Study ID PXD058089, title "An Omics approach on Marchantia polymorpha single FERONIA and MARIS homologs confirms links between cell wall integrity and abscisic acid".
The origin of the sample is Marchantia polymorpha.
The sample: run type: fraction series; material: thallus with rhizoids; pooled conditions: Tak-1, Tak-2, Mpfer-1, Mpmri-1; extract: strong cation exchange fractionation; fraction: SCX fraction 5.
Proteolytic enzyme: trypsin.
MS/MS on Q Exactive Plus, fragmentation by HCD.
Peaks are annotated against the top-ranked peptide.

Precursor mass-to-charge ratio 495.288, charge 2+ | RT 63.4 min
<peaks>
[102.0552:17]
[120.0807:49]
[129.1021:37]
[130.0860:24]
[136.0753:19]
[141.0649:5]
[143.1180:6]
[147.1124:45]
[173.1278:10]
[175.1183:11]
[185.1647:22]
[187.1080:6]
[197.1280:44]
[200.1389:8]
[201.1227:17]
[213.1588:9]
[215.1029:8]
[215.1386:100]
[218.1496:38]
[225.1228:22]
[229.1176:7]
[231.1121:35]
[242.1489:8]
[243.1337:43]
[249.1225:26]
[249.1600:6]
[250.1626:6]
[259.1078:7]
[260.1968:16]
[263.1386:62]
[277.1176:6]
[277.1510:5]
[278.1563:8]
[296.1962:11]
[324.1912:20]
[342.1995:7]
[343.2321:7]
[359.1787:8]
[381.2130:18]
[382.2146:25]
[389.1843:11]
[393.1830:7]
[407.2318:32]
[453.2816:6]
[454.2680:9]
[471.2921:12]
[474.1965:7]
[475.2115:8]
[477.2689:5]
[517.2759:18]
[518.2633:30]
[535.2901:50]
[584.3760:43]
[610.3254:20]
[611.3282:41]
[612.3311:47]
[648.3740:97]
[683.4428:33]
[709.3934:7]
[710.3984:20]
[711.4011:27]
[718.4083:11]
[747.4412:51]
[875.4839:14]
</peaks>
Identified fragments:
| m/z | ion |
|---|---|
| 147.1124 | y1 +K |
| 260.1968 | y2 +L |
| 407.2318 | y3 +M[Oxidation] |
| 535.2901 | y4 +Q |
| 648.3740 | y5 +L |
| 747.4412 | y6 +V |
| 243.1337 | b2 +EL |
| 342.1995 | b3 +V |
| 129.1021 | y1-H2O |
| 130.0860 | y1-NH3 |
| 343.2321 | y3-CH4SO |
| 471.2921 | y4-CH4SO |
| 517.2759 | y4-H2O |
| 518.2633 | y4-NH3 |
| 584.3760 | y5-CH4SO |
| 683.4428 | y6-CH4SO |
| 225.1228 | b2-H2O |
| 324.1912 | b3-H2O |
| 102.0552 | a1 |
| 215.1386 | a2 |
| 389.1843 | int. LQM[Oxidation] |
Putative peptide: ELVLQM[Oxidation]LK
Assignment confidence: confident, 99%
Mods: oxidation on M6; Calculated monoisotopic mass: 988.5627 Da; Intensity explained: 50%; Backbone bonds with an ion: 6 of 7; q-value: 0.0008; Protein: Eukaryotic translation initiation factor 3 subunit C (AXG93_1247s1120, A0A176WN22); Protein positions: 731-738; Precursor neutral mass: 988.561 Da